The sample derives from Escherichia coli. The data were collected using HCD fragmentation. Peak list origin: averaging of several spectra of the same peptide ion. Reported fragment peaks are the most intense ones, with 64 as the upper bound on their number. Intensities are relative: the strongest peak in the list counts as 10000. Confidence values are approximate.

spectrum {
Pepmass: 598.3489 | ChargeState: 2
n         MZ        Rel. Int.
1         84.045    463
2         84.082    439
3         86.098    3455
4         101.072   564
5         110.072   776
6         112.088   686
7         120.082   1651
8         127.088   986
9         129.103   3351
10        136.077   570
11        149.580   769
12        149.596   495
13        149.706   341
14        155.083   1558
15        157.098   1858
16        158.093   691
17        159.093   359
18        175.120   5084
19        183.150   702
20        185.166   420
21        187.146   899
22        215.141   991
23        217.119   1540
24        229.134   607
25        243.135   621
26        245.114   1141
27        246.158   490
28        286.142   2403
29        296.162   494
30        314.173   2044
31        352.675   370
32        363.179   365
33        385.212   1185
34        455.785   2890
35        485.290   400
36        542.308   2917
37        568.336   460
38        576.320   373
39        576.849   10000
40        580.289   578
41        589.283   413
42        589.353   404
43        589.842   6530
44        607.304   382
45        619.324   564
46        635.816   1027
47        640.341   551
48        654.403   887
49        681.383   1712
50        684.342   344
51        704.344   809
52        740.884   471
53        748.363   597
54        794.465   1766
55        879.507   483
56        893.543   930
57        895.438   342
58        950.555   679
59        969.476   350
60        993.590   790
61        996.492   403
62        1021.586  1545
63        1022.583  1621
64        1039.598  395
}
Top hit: [Carbamyl]-IEVLRGPAAAR
Certainty: fair
Not ruled out: [Carbamyl]-IEVIRGPAAAR - speculative
Annotation (best match): immonium E-H2O 84.045 | immonium L/I 86.098 | immonium R-NH3 112.088 | internal GP-CO 127.088 | a1+ 129.103 | internal GP 155.083 | b1+ 157.098 | y1-NH3+ 158.093 | y1+ 175.120 | y2-NH3+ 229.134 | y2+ 246.158 | b2+ 286.142 | b3+ 385.212 | y9++ 455.785 | y5+ 485.290 | y6+ 542.308 | prec-H2O++ 589.353 | prec-NH3++ 589.842 | b5+ 654.403 | y7-NH3+ 681.383 | y8-NH3+ 794.465 | b8+ 879.507 | y9-NH3+ 893.543 | b9+ 950.555 | a10+ 993.590 | b10+ 1021.586 | y10-NH3+ 1022.583 | y10+ 1039.598